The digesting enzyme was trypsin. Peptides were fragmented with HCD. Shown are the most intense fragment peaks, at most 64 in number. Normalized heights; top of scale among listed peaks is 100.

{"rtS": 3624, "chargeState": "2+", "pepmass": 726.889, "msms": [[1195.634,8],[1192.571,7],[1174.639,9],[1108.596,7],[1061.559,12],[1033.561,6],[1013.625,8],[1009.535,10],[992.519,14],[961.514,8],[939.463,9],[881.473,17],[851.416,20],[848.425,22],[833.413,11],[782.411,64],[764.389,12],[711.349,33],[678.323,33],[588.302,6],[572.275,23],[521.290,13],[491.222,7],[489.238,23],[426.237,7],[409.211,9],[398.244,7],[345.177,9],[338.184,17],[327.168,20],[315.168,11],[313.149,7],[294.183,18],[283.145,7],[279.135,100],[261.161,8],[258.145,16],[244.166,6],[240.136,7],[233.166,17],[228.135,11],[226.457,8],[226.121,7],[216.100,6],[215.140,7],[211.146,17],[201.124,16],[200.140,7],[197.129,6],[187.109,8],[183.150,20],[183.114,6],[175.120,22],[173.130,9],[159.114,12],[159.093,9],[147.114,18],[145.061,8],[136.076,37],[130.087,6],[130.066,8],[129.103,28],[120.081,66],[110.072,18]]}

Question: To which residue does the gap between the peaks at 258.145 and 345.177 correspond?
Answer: Taking the difference yields 87.032, in agreement with serine (S), residue mass 87.032.

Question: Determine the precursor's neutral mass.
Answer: The m/z less the proton mass (1.00728), all multiplied by 2, is 1451.763 Da.

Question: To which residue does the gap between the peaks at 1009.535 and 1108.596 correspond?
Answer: Peak-to-peak difference 99.061; matches valine (V), residue mass 99.068.

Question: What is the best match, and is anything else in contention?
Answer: SGLSVQVPIYDFK
Certainty: 99%

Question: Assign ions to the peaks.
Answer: 147.114 [y1]; 294.183 [y2]; 409.211 [y3]; 572.275 [y4]; 782.411 [y6]; 881.473 [y7]; 1009.535 [y8]; 1108.596 [y9]; 1195.634 [y10]; 145.061 [b2]; 258.145 [b3]; 345.177 [b4]; 129.103 [y1-H2O]; 130.087 [y1-NH3]; 764.389 [y6-H2O]; 992.519 [y8-NH3]; 240.136 [b3-H2O]; 327.168 [b4-H2O]; 426.237 [b5-H2O]; 315.168 [int. SVQ]; 489.238 [int. PIYD]; 120.081 [imm(F)]; 136.076 [imm(Y)]

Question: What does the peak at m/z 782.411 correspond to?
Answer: m/z: 782.411 | Ion: y6 | Description: the last 6 residues (PIYDFK), charge 1+

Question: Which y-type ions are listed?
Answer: y1, y2, y3, y4, y6, y7, y8, y9 and y10.

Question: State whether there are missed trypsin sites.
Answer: Missed cleavages: none.

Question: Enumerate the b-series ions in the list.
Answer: b2, b3 and b4.